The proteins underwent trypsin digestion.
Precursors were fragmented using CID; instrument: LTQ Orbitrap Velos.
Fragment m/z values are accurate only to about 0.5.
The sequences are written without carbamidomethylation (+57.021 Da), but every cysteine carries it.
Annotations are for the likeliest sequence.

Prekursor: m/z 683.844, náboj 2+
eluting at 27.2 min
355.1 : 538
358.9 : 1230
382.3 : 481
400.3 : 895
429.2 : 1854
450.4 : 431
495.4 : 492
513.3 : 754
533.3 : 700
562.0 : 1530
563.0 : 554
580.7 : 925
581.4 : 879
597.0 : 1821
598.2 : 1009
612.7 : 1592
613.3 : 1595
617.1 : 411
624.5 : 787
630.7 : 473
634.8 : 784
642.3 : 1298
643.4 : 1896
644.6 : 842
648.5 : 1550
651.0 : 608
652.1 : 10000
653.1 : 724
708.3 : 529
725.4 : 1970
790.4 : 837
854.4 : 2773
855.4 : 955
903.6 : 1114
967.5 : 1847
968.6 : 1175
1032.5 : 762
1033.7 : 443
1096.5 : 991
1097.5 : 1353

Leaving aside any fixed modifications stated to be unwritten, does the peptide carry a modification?
Yes. Modification list: oxidation on M10.

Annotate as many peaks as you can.
450.4 = y3 | 725.4 = y5 | 854.4 = y6 | 967.5 = y7 | 1096.5 = y8 | 648.5 = y10 2+ | 400.3 = b4 | 513.3 = b5 | 642.3 = b6 | 597.0 = b10 2+ | 708.3 = y5-NH3 | 382.3 = b4-H2O | 495.4 = b5-H2O | 624.5 = b6-H2O | 855.4 = y6 13C | 968.6 = y7 13C

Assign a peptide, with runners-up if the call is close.
AAKELEQFQM[Oxidation]R [confident, 99%]

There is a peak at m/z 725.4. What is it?
You are looking at y5 at m/z 725.4, which corresponds to the last 5 residues (QFQMR), charge 1+.